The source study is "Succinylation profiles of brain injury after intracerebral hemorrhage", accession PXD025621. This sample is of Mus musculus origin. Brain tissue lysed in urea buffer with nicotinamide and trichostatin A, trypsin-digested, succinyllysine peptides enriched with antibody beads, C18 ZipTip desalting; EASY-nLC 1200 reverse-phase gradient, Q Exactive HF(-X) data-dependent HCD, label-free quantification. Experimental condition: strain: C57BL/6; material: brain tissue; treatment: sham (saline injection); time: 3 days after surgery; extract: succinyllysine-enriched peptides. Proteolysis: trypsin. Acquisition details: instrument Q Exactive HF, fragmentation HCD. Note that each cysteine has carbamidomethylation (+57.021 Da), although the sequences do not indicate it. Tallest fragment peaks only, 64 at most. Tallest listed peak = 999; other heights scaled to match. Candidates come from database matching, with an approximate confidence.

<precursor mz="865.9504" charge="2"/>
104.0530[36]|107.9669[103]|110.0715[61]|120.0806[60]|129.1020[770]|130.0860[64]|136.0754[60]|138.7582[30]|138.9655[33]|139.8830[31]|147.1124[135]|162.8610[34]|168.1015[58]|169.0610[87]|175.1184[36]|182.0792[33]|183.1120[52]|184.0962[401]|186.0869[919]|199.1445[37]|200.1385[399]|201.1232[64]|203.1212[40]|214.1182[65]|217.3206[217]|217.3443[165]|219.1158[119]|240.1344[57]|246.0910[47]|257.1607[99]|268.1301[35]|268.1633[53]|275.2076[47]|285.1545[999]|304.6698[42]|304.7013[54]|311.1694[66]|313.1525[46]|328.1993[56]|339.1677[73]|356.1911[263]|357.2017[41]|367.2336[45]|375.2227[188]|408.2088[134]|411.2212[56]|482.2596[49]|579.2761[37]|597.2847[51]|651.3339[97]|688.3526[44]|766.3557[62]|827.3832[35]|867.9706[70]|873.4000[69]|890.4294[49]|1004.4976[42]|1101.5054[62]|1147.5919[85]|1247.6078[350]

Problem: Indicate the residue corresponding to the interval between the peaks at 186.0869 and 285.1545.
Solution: Subtraction gives 99.0676, which matches the residue mass of valine (V) (99.0684).

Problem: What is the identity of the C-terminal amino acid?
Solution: Lysine, K.

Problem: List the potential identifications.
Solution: ANVAKPGLVDDFEK[Succinyl]K [0.99]

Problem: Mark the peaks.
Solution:
- 120.0806: immonium F
- 129.1020: y1-H2O
- 130.0860: y1-NH3
- 147.1124: y1
- 169.0610: b2-NH3
- 186.0869: b2
- 200.1385: int. AK
- 214.1182: int. NV
- 257.1607: a3
- 268.1301: b3-NH3
- 268.1633: int. PGL
- 285.1545: b3
- 311.1694: b7-NH3(2+)
- 328.1993: a4
- 339.1677: b4-NH3
- 356.1911: b4
- 367.2336: int. PGLV
- 375.2227: y2
- 482.2596: int. PGLVD
- 597.2847: int. PGLVDD
- 651.3339: y4
- 688.3526: y11(2+)
- 766.3557: y5
- 1247.6078: y10